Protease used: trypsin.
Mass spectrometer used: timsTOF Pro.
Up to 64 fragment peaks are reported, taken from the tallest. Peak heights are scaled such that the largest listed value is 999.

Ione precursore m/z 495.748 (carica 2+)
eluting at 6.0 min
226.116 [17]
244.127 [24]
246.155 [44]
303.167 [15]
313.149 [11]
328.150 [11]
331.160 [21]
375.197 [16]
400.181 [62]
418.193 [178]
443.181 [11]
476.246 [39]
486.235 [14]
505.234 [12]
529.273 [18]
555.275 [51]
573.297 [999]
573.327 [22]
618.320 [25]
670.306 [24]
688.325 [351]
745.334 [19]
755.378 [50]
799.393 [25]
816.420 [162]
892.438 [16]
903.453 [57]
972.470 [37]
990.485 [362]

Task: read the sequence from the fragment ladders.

Precursor neutral mass is 989.481 Da (m/z 495.748, charge state 2+).

With water plus a proton (19.018) as the starting point, the y ladder from the C-terminus reads:
y2 246.155: +227.137 = a gap consistent with A + R, or L/I + N, or Q + V
y3 375.197: +129.042 = E
y4 476.246: +101.049 = T
y5 573.297: +97.051 = P
y6 688.325: +115.028 = D
y7 816.420: +128.095 = K
y8 903.453: +87.033 = S
From the last y ion to the intact peptide (MH+): 87.04 = S

The b ions, taken from the N-terminus, build up from a proton (1.007):
b 303.167: +302.160 = residues left unassigned
b 418.193: +115.026 = D
b 745.334: +327.141 = residues left unassigned
Difference between MH+ less water and the last b ion: 227.14 = a gap consistent with A + R, or K + V, or L/I + N, or Q + V

Result: SSKDPTE(227.137 Da), incomplete where a mass is shown.

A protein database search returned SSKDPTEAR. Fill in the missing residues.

- AR: calculated 227.138, observed 227.137
Peptide mass: 989.478 Da (calculated).

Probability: 99%
Peaks accounted for: 244.127: int KD, 246.155: y_2, 303.167: b_3, 313.149: int SKD-18, 328.150: int PTE, 331.160: int SKD, 375.197: y_3, 400.181: b_4-18, 418.193: b_4, 476.246: y_4, 573.297: y_5, 688.325: y_6, 745.334: b_7, 799.393: y_7-17, 816.420: y_7, 903.453: y_8, 990.485: p
Another precursor seems to contribute: VHHLNESR, 2+, precursor 496.26. Ions: 505.234: y_4, 618.320: y_5, 755.378: y_6, 892.438: y_7